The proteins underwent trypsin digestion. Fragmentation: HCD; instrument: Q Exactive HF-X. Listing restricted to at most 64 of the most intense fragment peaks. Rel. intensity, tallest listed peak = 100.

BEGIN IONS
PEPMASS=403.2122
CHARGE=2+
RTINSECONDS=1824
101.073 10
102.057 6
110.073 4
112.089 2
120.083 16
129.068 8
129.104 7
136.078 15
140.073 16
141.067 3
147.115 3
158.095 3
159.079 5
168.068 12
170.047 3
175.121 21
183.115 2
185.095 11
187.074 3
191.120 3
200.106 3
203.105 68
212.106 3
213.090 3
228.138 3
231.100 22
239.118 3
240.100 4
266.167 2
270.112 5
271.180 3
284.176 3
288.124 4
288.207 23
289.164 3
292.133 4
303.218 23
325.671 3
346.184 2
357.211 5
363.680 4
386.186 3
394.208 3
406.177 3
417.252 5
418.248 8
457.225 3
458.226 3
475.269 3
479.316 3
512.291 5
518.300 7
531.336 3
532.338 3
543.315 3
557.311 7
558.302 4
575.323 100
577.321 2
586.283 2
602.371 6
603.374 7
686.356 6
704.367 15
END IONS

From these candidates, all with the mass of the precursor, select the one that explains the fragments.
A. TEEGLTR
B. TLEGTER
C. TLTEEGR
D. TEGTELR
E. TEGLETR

D (TEGTELR). Matched b and y fragment ions: 4 for A, 2 for B, 2 for C, 8 for D and 6 for E.

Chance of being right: 99%
Marked peaks: 102.057 is imm E | 112.089 is imm R-NH3 | 141.067 is GT-H2O internal | 158.095 is y1-NH3 | 159.079 is GT internal | 175.121 is y1 | 187.074 is EG internal | 203.105 is a2 | 213.090 is b2-H2O | 231.100 is b2 | 270.112 is b3-H2O | 271.180 is y2-NH3 | 288.124 is b3 | 288.207 is y2 | 394.208 is precursor-H2O(2+) | 417.252 is y3 | 518.300 is y4 | 557.311 is y5-H2O | 575.323 is y5 | 686.356 is y6-H2O | 704.367 is y6